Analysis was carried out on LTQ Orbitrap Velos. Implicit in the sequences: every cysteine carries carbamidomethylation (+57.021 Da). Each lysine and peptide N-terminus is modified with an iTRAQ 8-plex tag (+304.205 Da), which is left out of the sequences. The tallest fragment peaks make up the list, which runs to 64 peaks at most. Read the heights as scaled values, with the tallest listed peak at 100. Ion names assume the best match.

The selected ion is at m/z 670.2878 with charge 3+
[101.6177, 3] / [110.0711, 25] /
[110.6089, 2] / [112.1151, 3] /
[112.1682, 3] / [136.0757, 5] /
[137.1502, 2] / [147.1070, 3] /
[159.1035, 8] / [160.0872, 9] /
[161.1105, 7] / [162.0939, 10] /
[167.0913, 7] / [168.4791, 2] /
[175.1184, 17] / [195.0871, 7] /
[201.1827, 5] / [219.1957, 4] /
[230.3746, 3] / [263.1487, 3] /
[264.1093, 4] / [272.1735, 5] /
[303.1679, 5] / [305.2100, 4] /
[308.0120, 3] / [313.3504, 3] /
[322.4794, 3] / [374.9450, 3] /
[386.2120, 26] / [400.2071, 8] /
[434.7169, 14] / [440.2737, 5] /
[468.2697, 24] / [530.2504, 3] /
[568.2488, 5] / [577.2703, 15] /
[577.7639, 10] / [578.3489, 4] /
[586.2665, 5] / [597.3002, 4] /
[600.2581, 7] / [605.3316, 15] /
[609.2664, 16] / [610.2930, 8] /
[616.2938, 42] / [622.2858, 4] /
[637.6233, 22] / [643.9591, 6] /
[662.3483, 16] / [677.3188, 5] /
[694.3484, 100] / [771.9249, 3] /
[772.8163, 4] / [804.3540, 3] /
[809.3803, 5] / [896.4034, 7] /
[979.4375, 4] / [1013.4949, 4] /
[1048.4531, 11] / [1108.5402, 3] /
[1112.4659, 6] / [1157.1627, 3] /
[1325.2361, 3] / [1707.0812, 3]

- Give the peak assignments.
  175.1184 → y1
597.3002 → y5
694.3484 → y6
809.3803 → y7
896.4034 → y8
468.2697 → b1
605.3316 → b2
303.1679 → b2²⁺
662.3483 → b3
400.2071 → b4²⁺
677.3188 → y6-NH3
979.4375 → y9-CH4SO
1112.4659 → y10-H3PO4
434.7169 → b5-H3PO4²⁺
609.2664 → b8-H3PO4²⁺
440.2737 → a1
637.6233 → prec-H3PO4³⁺
167.0913 → internal-HG-CO
195.0871 → internal-HG
110.0711 → H immonium
136.0757 → Y immonium
305.2100 → cleaved tag

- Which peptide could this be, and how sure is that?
  YHGHS[+79.9663]M[+15.9949]SDPGTTYR
Probability: 98%

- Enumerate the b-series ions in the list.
  b1, b2, b3 and b4.

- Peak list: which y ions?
  y1, y5, y6, y7 and y8.